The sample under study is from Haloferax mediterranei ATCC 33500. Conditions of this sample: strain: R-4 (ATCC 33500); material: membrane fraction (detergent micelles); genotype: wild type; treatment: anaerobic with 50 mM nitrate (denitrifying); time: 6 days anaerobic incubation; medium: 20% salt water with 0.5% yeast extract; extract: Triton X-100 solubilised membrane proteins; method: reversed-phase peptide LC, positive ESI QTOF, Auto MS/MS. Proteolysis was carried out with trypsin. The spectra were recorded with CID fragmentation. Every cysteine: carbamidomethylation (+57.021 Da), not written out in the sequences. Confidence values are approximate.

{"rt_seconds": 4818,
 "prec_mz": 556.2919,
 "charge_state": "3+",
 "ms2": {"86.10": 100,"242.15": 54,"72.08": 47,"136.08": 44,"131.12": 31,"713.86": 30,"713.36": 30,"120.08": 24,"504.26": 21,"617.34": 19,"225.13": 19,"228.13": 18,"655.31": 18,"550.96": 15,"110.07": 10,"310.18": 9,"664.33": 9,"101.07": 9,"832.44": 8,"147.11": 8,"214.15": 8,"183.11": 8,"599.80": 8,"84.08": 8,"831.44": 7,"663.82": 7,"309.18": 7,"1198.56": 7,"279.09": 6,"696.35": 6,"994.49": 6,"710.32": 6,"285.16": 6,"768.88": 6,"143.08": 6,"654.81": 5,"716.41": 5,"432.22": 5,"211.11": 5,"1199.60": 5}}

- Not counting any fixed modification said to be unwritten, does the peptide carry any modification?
  No.

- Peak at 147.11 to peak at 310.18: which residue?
  Observed 163.07, residue mass 163.06, matched to tyrosine (Y).

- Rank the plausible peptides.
  LQVQGFYDVLGHYK
Conf.: 99%

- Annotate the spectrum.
  147.11 (y_1); 310.18 (y_2); 504.26 (y_4); 617.34 (y_5); 716.41 (y_6); 831.44 (y_7); 994.49 (y_8); 599.80 (y_10++); 663.82 (y_11++); 713.36 (y_12++); 242.15 (b_2); 655.31 (y_11-NH3++); 768.88 (y_13-NH3++); 225.13 (b_2-NH3); 214.15 (a_2); 228.13 (internal QV); 279.09 (internal YD); 285.16 (internal VQG); 432.22 (internal VQGF); 72.08 (immonium V); 84.08 (immonium K-NH3); 86.10 (immonium L/I); 110.07 (immonium H); 120.08 (immonium F); 136.08 (immonium Y); 664.33 (y_11++ isotope); 713.86 (y_12++ isotope)